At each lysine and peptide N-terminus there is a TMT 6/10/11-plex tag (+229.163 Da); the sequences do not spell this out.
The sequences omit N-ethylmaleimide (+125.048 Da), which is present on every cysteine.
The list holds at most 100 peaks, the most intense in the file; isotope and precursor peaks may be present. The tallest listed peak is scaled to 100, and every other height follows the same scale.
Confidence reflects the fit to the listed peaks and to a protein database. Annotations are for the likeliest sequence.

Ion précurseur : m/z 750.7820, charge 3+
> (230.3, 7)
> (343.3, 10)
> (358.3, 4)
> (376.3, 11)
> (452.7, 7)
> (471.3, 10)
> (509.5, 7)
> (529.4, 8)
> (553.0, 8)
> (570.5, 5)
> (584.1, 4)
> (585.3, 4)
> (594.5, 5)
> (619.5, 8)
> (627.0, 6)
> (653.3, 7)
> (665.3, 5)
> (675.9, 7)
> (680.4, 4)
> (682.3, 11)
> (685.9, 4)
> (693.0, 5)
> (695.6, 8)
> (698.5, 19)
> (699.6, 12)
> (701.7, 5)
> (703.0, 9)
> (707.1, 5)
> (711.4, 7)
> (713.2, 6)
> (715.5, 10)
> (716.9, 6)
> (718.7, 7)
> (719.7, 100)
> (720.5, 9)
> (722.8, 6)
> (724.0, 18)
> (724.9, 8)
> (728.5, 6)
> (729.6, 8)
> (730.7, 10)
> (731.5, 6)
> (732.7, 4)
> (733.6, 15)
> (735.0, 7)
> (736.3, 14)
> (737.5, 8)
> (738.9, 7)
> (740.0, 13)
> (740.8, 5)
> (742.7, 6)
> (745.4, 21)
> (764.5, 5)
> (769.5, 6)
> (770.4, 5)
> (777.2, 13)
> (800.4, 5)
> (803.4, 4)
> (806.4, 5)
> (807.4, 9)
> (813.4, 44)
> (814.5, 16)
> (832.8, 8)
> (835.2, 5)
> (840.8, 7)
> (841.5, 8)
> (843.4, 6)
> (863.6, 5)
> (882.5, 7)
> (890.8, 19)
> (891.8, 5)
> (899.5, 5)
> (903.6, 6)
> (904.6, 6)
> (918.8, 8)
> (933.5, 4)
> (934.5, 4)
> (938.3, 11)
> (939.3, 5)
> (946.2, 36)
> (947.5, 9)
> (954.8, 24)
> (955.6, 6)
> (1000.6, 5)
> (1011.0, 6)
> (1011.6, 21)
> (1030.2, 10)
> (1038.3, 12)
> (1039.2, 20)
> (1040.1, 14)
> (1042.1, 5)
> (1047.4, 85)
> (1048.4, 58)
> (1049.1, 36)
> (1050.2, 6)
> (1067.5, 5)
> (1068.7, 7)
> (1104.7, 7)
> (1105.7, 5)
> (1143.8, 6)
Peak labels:
| m/z | ion |
|---|---|
| 376.3 | y1 |
| 733.6 | y2 |
| 903.6 | y4 |
| 1104.7 | y6 |
| 553.0 | y6++ |
| 719.7 | y8++ |
| 777.2 | y9++ |
| 890.8 | y11++ |
| 954.8 | y12++ |
| 343.3 | b1 |
| 471.3 | b2 |
| 570.5 | b3 |
| 698.5 | b4 |
| 813.4 | b5 |
| 703.0 | b10++ |
| 938.3 | b12++ |
| 715.5 | y2-H2O |
| 814.5 | b5 13C |
| 1105.7 | y6 13C |
Proposed sequence: IQVQDWFSNGIKK
Chance of being right: 99%
Intensity explained: 30%
Bonds covered: 10 of 12
From protein: E3 ubiquitin-protein ligase MYCBP2 (Mycbp2, Q7TPH6)
Location: 335-347
Taxon: Mus musculus
Neutral mass: 2249.324 Da
Residues whose order the peaks leave open: W6-F7, S8-N9

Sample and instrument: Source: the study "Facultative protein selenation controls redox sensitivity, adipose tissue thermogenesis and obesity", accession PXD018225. Source species: Mus musculus. The proteins had been digested by trypsin. Instrument: LTQ Orbitrap Velos (fragmentation by CID). MS2 resolution: low (0.5 m/z tolerance).